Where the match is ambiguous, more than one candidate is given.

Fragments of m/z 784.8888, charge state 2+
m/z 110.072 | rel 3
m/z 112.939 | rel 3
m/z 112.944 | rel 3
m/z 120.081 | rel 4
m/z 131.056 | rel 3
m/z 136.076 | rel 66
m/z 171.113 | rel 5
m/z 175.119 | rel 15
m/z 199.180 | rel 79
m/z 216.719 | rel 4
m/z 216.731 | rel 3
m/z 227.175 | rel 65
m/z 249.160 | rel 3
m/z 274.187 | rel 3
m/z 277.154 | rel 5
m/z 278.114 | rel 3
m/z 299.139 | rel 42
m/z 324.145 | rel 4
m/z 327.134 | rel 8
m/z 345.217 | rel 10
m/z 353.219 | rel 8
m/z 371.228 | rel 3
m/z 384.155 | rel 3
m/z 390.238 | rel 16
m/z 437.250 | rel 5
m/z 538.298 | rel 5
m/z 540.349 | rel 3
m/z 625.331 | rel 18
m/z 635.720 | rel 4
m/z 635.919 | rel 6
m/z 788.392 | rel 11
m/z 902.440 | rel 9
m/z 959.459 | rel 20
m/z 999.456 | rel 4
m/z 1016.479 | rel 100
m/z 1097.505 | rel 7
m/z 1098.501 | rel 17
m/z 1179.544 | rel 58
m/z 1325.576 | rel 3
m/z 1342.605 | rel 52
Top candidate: LIYYGGNYSTYVR (prob. 0.99)
Modified residues: none; Molecular formula: C74H105N17O21; Monoisotopic mass: 1567.7671 Da; Cleavages seen: 11 of 12; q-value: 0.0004; Precursor neutral mass: 1567.763 Da; Residues the ladder does not order: none
Fragment ions:
136.076  imm. Y
175.119  y1
199.180  a2
227.175  b2
249.160  internal-IY-CO
274.187  y2
277.154  internal-IY
278.114  internal-NY
299.139  internal-YY-CO
327.134  internal-YY
384.155  internal-YYG
390.238  b3
437.250  y3
538.298  y4
625.331  y5
788.392  y6
902.440  y7
959.459  y8
999.456  y9-NH3
1016.479  y9
1179.544  y10
1325.576  y11-NH3
1342.605  y11

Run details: Organism of origin: Phaffia rhodozyma. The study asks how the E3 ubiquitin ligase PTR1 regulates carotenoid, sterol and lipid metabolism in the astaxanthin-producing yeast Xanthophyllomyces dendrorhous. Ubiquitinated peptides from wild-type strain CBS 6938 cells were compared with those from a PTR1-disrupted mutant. Recorded for this sample: strain: CBS 6938; genotype: wild type; material: cells; time: 12 h culture; extract: K-ε-GG ubiquitin remnant peptide enrichment. Enzyme used for proteolysis: trypsin. Mass spectrometer Q Exactive HF-X, fragmentation HCD.